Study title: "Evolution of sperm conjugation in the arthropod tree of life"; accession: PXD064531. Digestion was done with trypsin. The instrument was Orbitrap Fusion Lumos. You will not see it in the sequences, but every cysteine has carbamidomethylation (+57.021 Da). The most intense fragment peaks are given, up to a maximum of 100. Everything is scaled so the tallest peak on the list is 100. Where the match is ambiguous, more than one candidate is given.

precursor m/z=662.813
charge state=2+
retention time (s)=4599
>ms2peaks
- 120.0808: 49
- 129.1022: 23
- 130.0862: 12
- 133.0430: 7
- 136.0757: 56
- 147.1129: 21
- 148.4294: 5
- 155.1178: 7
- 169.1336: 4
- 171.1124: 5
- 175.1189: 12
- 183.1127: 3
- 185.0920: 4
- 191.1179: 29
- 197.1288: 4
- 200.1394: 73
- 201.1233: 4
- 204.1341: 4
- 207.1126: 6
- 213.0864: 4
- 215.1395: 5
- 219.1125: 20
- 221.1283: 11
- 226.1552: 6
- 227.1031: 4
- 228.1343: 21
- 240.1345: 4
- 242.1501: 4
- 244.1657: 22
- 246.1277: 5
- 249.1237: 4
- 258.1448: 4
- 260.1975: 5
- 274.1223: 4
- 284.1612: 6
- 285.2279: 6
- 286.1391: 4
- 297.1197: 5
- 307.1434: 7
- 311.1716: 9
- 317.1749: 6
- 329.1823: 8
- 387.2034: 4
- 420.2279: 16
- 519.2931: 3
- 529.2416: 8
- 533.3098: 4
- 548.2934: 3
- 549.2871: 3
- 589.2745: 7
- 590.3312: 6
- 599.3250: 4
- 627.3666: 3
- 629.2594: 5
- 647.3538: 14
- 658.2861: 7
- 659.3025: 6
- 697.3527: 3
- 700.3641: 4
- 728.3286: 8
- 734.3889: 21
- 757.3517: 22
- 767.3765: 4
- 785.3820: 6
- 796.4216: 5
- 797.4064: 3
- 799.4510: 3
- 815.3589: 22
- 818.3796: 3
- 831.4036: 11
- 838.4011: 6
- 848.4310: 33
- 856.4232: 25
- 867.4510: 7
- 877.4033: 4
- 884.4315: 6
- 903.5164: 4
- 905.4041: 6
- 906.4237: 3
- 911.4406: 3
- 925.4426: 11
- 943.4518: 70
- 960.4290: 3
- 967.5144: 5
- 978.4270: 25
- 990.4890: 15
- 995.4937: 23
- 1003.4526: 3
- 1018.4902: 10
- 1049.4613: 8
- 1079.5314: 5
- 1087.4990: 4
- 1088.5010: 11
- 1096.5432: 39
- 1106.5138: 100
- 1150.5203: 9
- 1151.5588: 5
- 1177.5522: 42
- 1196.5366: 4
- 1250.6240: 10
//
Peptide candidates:
1) FAYSVVESLCK, carrying a sodium ion in place of a proton (+21.982 Da) at an undetermined site (0.90)
Neutral mass: 1323.611 Da
Fragment annotation:
1106.51 → y9
943.45 → y8
136.08 → imm(Y)
120.08 → imm(F)
1177.55 → y10
191.12 → a2
856.42 → y7
129.10 → y1-H2O
757.35 → y6
147.11 → y1
219.11 → b2
420.23 → y3
990.49 → a9
130.09 → y1-NH3
925.44 → y8-H2O
1088.50 → y9-H2O
1018.49 → b9
133.04 → imm(C(cam))
307.14 → y2
589.27 → y10^2
658.29 → y5
905.40 → b8
838.40 → y7-H2O
246.13 → int LC-CO
201.12 → int SL
877.40 → a8
274.12 → int LC
183.11 → int SL-H2O
818.38 → b7